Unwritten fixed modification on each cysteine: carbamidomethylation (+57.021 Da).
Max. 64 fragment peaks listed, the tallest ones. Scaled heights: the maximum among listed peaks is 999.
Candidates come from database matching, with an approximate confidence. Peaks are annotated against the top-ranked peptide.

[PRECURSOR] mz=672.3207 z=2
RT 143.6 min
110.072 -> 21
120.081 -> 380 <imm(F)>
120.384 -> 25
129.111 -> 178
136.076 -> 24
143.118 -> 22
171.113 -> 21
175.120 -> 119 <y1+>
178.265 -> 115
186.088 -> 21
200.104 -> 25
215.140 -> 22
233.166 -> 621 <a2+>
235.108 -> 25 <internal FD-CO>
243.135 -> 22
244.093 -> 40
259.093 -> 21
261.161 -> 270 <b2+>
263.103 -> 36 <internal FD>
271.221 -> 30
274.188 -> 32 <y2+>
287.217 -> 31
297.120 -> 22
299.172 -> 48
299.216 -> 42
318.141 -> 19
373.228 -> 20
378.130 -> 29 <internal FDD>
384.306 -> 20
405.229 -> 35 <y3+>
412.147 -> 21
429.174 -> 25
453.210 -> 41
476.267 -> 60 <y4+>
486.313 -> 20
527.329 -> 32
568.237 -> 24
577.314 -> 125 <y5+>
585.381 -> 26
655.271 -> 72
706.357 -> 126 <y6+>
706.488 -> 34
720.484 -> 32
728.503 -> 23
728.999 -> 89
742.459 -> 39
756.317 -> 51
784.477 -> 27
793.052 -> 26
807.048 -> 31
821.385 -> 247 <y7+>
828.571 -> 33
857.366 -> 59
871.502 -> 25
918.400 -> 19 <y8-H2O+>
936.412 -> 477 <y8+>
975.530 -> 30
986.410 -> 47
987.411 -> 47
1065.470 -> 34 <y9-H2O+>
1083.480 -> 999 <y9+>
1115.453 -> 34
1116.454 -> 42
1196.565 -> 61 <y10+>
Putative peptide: FLFDDETAMVR, confident
Mods: none
Monoisotopic mass: 1342.6227 Da
Precursor mass error: +3.1 ppm
Intensity explained: 68%
Taxon: Rhizobium etli
Residues whose order the peaks leave open: none

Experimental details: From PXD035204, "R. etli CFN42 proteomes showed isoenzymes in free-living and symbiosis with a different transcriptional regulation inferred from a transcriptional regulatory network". The sample was sourced from Rhizobium etli CFN 42. Sample conditions: strain: CFN42; material: free-living cells; setting: free-living culture; time: 6 h growth; medium: minimal medium with ammonium chloride and succinate. Peptides were produced with trypsin as the protease. The spectra come from LTQ, and fragmentation was by HCD.